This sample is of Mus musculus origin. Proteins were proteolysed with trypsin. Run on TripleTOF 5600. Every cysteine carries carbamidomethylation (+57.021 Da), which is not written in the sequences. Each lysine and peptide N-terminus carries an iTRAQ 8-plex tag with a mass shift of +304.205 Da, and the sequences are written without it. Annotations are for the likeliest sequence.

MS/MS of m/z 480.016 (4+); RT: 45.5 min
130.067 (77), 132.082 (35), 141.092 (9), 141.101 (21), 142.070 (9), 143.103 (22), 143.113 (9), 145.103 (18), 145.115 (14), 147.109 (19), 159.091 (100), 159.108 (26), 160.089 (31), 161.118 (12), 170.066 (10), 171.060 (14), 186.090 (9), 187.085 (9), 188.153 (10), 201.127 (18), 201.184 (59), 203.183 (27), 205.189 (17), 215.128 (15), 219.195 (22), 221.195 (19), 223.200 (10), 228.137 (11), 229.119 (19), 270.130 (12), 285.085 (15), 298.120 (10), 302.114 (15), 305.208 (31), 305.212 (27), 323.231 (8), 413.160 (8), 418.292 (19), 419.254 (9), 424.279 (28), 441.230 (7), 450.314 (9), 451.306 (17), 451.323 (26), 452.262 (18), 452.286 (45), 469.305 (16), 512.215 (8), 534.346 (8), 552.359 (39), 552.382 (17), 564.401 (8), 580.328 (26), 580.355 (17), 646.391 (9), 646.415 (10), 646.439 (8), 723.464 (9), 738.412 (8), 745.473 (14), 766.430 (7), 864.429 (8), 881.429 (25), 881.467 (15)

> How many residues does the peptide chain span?
10 amino acid residues.

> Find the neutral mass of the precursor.
1916.035 Da, calculated as (m/z − 1.00728) × 4.

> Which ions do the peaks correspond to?
y1 (451.323), y2 (552.359), b1 (452.286), b2 (580.355), b3 (766.430), b4 (881.429), y2-18 (534.346), b4-17 (864.429), a1 (424.279), a3 (738.412), immonium W (159.091)

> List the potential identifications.
  FQWDLNAWTK [0.99]

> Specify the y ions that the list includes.
y1 and y2.